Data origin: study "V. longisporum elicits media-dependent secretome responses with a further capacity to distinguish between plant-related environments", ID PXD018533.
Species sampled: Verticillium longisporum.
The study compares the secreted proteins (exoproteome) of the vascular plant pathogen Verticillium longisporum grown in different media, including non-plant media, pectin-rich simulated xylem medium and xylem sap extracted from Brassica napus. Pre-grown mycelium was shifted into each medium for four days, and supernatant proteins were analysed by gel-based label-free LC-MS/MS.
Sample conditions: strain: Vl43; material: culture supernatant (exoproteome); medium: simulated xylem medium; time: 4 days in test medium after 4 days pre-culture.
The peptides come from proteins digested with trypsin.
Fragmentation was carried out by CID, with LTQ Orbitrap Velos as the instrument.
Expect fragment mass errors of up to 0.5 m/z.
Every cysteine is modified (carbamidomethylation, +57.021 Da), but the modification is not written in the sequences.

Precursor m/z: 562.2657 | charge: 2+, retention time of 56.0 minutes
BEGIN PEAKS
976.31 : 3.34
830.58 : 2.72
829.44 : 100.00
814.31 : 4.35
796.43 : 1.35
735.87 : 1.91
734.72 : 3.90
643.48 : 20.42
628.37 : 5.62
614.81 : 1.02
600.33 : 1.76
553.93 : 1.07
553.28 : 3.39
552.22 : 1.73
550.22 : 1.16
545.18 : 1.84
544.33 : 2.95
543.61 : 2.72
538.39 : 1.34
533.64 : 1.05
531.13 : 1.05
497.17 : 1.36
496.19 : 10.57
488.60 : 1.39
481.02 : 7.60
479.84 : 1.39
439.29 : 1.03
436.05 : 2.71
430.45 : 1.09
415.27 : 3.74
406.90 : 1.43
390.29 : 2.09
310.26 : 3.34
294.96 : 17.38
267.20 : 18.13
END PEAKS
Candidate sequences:
1. FFWFGEYK | 0.99
Modified residues: none; Molecular formula: C60H70N10O12; Matched intensity: 85%; Order not fixed by the main ion series: G5-E6, Y7-K8
Assigned peaks: 310.26 y2 | 496.19 y4 | 643.48 y5 | 829.44 y6 | 415.27 y6++ | 976.31 y7 | 294.96 b2 | 481.02 b3 | 628.37 b4 | 814.31 b6 | 267.20 a2 | 553.28 precursor-H2O++ | 497.17 y4 13C | 830.58 y6 13C